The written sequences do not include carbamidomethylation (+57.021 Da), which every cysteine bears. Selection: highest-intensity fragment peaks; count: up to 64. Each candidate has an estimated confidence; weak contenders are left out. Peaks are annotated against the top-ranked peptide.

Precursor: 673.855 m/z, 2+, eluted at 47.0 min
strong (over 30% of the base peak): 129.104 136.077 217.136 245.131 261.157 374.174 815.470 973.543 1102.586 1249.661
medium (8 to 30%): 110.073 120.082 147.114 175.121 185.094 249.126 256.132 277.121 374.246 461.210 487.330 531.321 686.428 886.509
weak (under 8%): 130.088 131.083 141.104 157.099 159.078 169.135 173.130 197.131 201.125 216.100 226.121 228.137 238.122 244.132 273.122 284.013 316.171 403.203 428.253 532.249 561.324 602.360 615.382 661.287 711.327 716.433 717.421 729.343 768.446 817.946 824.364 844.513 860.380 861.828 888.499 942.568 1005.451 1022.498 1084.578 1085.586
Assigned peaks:
| m/z | ion |
|---|---|
| 147.114 | y1 |
| 261.157 | y2 |
| 374.246 | y3 |
| 487.330 | y4 |
| 615.382 | y5 |
| 686.428 | y6 |
| 815.470 | y7 |
| 886.509 | y8 |
| 973.543 | y9 |
| 1102.586 | y10 |
| 1249.661 | y11 |
| 245.131 | b2 |
| 374.174 | b3 |
| 461.210 | b4 |
| 532.249 | b5 |
| 661.287 | b6 |
| 860.380 | b8 |
| 129.104 | y1-H2O |
| 130.088 | y1-NH3 |
| 244.132 | y2-NH3 |
| 1084.578 | y10-H2O |
| 217.136 | a2 |
| 131.083 | int. SA-CO |
| 159.078 | int. SA |
| 228.137 | int. LN |
| 249.126 | int. FE-CO |
| 277.121 | int. FE |
| 120.082 | imm F |
| 1085.586 | y10-H2O isotope |
Proposed peptide: PFESAEAQLLNK - 0.99
PTMs: none | Elemental formula: C60H95N15O20 | Monoisotopic mass: 1345.6878 Da | Bonds covered: 11 of 11 | Taxon: Homo sapiens | Measured neutral mass: 1345.695 Da | Order not shown by the fragments: none

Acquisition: This one is from Homo sapiens. Acquired with HCD fragmentation.